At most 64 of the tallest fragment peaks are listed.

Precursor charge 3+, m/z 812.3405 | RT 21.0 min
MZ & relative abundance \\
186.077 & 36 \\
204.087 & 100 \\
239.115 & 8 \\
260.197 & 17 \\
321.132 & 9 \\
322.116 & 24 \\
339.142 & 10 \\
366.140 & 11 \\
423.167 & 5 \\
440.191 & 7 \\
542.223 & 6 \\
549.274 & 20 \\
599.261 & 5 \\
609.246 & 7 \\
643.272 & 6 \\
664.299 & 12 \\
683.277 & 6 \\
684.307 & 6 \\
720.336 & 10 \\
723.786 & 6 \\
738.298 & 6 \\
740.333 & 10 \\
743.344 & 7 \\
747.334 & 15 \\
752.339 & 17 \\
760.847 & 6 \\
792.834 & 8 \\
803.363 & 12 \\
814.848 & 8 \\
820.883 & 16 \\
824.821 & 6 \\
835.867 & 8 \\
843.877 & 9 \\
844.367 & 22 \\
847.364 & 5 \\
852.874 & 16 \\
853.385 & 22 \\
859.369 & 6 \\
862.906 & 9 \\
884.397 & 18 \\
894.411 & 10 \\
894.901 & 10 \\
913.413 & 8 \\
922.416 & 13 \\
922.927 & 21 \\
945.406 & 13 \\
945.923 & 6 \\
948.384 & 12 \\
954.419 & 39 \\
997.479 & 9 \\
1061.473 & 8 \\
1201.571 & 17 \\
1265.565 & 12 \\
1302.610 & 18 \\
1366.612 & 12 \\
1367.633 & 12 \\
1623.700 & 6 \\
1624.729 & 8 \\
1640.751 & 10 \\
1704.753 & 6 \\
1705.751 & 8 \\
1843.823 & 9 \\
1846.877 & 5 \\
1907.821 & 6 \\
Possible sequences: {"SN[Glycan:HexNAc2Hex2]HTGFLHM[Oxidation]DC[Carbamidomethyl]EIK": 0.90}
Modified residues: an N-glycan of composition HexNAc2Hex2 on N2, oxidation on M9 and carbamidomethylation on C11
Molecular formula: C99H155N23O44S2
Theoretical neutral mass: 2434.0040 Da
Precursor error: -1.8 ppm
Intensity explained: 62%
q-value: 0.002
Protein match: Inactive rhomboid protein 2 (RHBDF2, Q6PJF5)
Position in protein: 583-596
Species: Homo sapiens
Neutral mass: 2434.000 Da
Stretches of unproven order: S1-N2, G5-F6, C11-E12, I13-K14
Fragment assignments:
ion	m/z
HexNAc-H2O	186.077
HexNAc	204.087
internal HT	239.115
y2	260.197
b3-18	321.132
b3-17	322.116
b3	339.142
HexHexNAc	366.140
b4-17	423.167
b4	440.191
y4	549.274
y5	664.299
y12-64^2	720.336
b7-17	740.333
y12-18^2	743.344
y6-64	747.334
y12^2	752.339
Y0^2	852.874
y7-64	884.397
b8	894.411
y7	948.384
Y1^2	954.419
y8-64	997.479
y8	1061.473
y10-64	1201.571
y10	1265.565
y11-64	1302.610
y11	1366.612
Y0	1704.753
Y0 isotope	1705.751
Y1	1907.821

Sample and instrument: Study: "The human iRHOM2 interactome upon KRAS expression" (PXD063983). Sample origin: Homo sapiens. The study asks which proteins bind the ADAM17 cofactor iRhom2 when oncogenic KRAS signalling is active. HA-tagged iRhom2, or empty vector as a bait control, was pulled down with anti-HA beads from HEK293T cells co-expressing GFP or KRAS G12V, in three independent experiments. Conditions of this sample: material: cells (anti-HA immunoprecipitate); genotype: HA-iRhom2 wild type; treatment: GFP control; medium: DMEM high glucose with 10% FBS; extract: anti-HA pull-down, on-bead tryptic digest. Peptides were produced with trypsin as the protease. These are HCD spectra acquired on Q Exactive.